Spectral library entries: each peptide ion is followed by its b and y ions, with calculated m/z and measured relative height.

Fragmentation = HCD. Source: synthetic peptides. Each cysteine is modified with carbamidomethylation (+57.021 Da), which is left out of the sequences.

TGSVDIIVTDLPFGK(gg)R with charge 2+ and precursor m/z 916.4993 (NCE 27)
"175.119","90" y(1);
"246.108","80" b(3);
"345.177","50" b(4);
"460.204","330" b(5);
"474.278","70" y(3);
"573.288","290" b(6);
"686.372","220" b(7);
"718.399","819" y(5);
"744.414","60" y(12)++;
"785.440","130" b(8);
"831.484","440" y(6);
"886.488","60" b(9);
"946.510","370" y(7);
"1001.515","100" b(10);
"1047.558","989" y(8);
"1114.599","60" b(11);
"1146.627","999" y(9);
"1259.711","839" y(10);
"1372.795","150" y(11);
"1487.822","150" y(12)

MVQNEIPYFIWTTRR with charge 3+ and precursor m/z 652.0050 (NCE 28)
"175.119","40" y(1);
"231.116","170" b(2);
"359.175","80" b(3);
"473.218","20" b(4);
"571.809","10" y(8)++;
"602.260","30" b(5);
"620.335","709" y(9)++;
"676.877","320" y(10)++;
"741.399","240" y(11)++;
"798.420","789" y(12)++;
"862.449","999" y(13)++;
"911.984","130" y(14)++;
"1239.663","10" y(9)

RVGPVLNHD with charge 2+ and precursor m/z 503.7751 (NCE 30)
"256.177","20" b(2);
"271.104","519" y(2);
"313.198","30" b(3);
"385.147","140" y(3);
"437.256","350" b(8)++;
"498.231","70" y(4);
"509.319","190" b(5);
"622.404","290" b(6);
"736.446","999" b(7);
"751.373","30" y(7);
"850.442","20" y(8)